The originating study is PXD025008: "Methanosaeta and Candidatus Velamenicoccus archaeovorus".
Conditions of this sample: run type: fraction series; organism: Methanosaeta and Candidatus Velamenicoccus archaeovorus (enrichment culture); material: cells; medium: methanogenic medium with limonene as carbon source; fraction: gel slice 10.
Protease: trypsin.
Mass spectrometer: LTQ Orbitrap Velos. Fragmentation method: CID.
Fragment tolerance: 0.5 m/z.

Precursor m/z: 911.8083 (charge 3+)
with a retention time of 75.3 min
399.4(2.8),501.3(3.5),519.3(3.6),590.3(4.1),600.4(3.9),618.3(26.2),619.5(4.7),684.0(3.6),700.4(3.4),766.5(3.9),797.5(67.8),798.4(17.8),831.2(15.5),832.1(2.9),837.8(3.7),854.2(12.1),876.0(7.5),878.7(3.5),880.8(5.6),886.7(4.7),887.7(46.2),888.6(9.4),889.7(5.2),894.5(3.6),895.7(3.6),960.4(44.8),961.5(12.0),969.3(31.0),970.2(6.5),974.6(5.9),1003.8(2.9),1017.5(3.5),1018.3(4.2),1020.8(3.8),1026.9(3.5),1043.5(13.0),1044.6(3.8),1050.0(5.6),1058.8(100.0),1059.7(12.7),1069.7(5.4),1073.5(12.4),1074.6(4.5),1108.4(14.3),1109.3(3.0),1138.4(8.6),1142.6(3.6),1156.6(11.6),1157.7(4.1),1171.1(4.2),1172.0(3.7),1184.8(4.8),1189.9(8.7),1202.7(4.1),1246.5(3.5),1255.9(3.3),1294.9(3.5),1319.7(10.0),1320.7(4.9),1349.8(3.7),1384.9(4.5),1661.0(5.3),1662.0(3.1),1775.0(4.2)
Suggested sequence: ELLYVPTASPISIFEIYPSGYVM[Oxidation]K
Chance of being right: 99%
Modified residues: oxidation on M23 | Observed mass: 2732.403 Da | Order not shown by the fragments: E1-L2, P6-S9, P10-I11, S12-I13, S19-Y21, V22-K24
Explained peaks: {"y7^2+": 399.4, "b4-H2O": 501.3, "b4": 519.3, "b5-H2O": 600.4, "b5": 618.3, "b5 M+1": 619.5, "b13-H2O^2+": 684.0, "y6": 700.4, "y7": 797.5, "y7 M+1": 798.4, "b15^2+": 831.2, "b16-H2O^2+": 878.7, "y15^2+": 880.8, "b16^2+ or b8": 887.7, "y8": 960.4, "y8 M+1": 961.5, "b17^2+": 969.3, "b9": 974.6, "a10": 1043.5, "y19^2+": 1058.8, "y9": 1073.5, "y9 M+1": 1074.6, "y20^2+": 1108.4, "a11": 1156.6, "b21^2+": 1171.1, "b11": 1184.8, "y21^2+": 1189.9, "y10": 1202.7, "y22^2+": 1246.5, "y11": 1349.8, "b13": 1384.9, "b15": 1661.0, "b15 M+1": 1662.0}